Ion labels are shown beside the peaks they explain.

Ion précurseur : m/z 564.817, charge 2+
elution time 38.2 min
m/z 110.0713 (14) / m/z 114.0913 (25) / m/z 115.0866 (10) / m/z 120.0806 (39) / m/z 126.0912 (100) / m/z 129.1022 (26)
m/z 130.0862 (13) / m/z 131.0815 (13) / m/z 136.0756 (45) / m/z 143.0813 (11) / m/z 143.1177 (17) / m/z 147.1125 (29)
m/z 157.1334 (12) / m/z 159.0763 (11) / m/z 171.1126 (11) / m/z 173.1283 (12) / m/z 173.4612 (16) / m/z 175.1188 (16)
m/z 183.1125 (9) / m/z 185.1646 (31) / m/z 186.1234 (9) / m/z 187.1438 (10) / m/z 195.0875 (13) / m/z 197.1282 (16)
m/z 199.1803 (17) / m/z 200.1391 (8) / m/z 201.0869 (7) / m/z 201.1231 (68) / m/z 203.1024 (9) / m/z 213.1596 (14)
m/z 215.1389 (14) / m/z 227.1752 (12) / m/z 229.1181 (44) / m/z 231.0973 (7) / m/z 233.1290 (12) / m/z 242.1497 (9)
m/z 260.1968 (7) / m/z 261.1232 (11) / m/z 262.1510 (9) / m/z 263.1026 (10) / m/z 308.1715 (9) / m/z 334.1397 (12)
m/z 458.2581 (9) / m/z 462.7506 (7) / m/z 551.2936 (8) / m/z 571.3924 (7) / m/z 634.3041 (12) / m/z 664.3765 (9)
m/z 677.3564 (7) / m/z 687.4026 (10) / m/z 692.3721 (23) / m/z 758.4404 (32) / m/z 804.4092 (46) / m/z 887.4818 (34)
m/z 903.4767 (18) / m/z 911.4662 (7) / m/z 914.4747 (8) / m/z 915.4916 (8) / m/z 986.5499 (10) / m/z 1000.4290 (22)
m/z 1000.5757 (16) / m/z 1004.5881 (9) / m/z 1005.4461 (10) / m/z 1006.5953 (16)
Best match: none found
Measured neutral mass: 1127.619 Da

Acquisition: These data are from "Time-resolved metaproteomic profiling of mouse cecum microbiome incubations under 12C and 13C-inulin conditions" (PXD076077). Proteins were digested with trypsin. Setup: Orbitrap Fusion, HCD.